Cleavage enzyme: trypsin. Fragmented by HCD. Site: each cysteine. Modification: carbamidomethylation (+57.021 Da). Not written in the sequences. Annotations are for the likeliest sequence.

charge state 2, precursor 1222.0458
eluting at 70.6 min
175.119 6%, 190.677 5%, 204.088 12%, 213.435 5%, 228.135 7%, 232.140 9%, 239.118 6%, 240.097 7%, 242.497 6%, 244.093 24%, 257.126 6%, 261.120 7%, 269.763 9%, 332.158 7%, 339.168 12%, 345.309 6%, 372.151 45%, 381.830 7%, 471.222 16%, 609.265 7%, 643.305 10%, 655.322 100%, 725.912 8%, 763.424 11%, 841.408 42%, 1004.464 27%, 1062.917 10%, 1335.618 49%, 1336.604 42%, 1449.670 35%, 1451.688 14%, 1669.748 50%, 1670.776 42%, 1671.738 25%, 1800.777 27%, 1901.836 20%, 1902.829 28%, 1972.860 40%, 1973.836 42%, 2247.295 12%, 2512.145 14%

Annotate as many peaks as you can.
[(175.12, "y1 +R"), (232.14, "y2 +G"), (655.32, "y5 +PYY"), (841.41, "y6 +W"), (1004.46, "y7 +Y"), (1335.62, "y10 +PYA"), (1449.67, "y11 +N"), (1669.75, "y13 +GY"), (1800.78, "y14 +M"), (1901.84, "y15 +T"), (1972.86, "y16 +A"), (244.09, "b2 +DQ"), (372.15, "b3 +Q"), (471.22, "b4 +V"), (643.31, "b6 +AT"), (228.14, "QV internal"), (257.13, "QQ internal"), (332.16, "PYA internal"), (1902.83, "y15 iso1")]

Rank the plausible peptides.
DQQVATMGYNPYAYWPYYGR
Confidence in the match: 0.99

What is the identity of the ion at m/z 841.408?
The signal at m/z 841.408 is annotated y6: the last 6 residues (WPYYGR), charge 1+.

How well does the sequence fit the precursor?
Since the calculated m/z is 1222.0442, the error works out to +1.3 ppm.

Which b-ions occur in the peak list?
b2, b3, b4 and b6.